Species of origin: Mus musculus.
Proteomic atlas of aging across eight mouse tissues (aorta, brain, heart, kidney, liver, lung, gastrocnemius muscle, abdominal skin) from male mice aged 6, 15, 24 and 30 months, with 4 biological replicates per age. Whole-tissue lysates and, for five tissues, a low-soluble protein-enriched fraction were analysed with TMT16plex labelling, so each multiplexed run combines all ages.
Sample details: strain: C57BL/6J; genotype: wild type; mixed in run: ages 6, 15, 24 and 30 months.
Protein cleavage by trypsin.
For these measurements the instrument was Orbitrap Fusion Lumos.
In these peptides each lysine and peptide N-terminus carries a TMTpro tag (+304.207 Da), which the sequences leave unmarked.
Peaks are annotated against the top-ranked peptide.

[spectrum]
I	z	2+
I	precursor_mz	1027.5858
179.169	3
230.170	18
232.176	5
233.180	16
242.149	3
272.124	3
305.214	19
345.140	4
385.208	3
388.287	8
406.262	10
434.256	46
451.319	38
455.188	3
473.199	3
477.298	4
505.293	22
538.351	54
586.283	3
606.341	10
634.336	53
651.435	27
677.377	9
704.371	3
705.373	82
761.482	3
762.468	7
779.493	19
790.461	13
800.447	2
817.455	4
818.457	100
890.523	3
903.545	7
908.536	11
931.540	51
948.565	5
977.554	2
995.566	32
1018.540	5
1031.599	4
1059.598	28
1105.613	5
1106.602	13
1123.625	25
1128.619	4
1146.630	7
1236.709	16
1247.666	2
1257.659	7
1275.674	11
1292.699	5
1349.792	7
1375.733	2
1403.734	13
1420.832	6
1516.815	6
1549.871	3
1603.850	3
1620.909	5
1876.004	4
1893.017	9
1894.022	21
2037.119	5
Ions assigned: 242.149 -> int(IQ); 272.124 -> int(AEA); 305.214 -> cleaved tag; 345.140 -> int(QSE); 385.208 -> int(AEAL); 406.262 -> a1; 434.256 -> b1; 451.319 -> y1; 473.199 -> int(QSEQ); 477.298 -> a2; 505.293 -> b2; 538.351 -> y2; 606.341 -> a3; 634.336 -> b3; 651.435 -> y3; 677.377 -> a4; 705.373 -> b4; 761.482 -> y4-H2O; 762.468 -> y4-NH3; 779.493 -> y4; 790.461 -> a5; 800.447 -> b5-H2O; 818.457 -> b5; 890.523 -> y5-H2O; 903.545 -> a6; 908.536 -> y5; 931.540 -> b6; 977.554 -> y6-H2O; 995.566 -> y6; 1031.599 -> a7; 1059.598 -> b7; 1105.613 -> y7-H2O; 1106.602 -> y7-NH3; 1123.625 -> y7; 1128.619 -> b8-H2O; 1146.630 -> b8; 1236.709 -> y8; 1257.659 -> b9-H2O; 1275.674 -> b9; 1349.792 -> y9; 1375.733 -> a10; 1403.734 -> b10; 1420.832 -> y10; 1516.815 -> b11; 1549.871 -> y11; 1603.850 -> b12; 1620.909 -> y12
Putative IDs:
1. EAEALIQSEQLSK (high)
PTMs: only the fixed ones
Intensity explained: 87%
Observed mass: 2053.157 Da